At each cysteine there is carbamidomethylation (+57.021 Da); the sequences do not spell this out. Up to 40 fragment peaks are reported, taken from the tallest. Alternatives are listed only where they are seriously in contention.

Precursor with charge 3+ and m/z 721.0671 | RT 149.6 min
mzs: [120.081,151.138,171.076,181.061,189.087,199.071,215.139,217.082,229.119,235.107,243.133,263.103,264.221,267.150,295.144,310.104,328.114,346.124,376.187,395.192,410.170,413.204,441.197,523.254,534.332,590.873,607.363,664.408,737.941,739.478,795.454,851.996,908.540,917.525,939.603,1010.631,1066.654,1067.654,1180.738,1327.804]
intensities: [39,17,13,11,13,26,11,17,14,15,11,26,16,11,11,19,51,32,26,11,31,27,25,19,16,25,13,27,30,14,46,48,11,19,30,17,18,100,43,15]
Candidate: ESEIIDFFLGASLK[Label:2H(4)]DEVLK[Label:2H(4)] (99%)
Mods: a SILAC label on K14 and a SILAC label on K19
Share of listed intensity explained: 88%
Bond coverage: 14 of 18
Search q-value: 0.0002
Protein match: Small ribosomal subunit protein uS5 (RPS2, P15880)
Measured neutral mass: 2160.179 Da
Fragment assignments: y1 at 151.138, y2 at 264.221, y5 at 607.363, y6 at 739.478, y8 at 939.603, y9 at 1010.631, y10 at 1067.654, y10²⁺ at 534.332, y11 at 1180.738, y11²⁺ at 590.873, y12 at 1327.804, y12²⁺ at 664.408, y13²⁺ at 737.941, y14²⁺ at 795.454, y15²⁺ at 851.996, y16²⁺ at 908.540, b2 at 217.082, b3 at 346.124, b2-H2O at 199.071, b3-H2O at 328.114, b4-H2O at 441.197, a2 at 189.087, internal EI-CO at 215.139, internal ID at 229.119, internal DF-CO at 235.107, internal EI at 243.133, internal DF at 263.103, internal FF-CO at 267.150, internal FF at 295.144, internal IDF at 376.187, internal DFF at 410.170, internal IDFF at 523.254, immonium F at 120.081

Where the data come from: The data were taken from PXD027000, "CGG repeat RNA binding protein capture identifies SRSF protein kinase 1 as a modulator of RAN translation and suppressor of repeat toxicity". The biological material was derived from Homo sapiens. Recorded for this sample: strain: HEK293T; material: cells; extract: FLAG pull-down of PP7-tagged RNA. Proteolytic enzyme: trypsin. These are HCD spectra acquired on Orbitrap Fusion.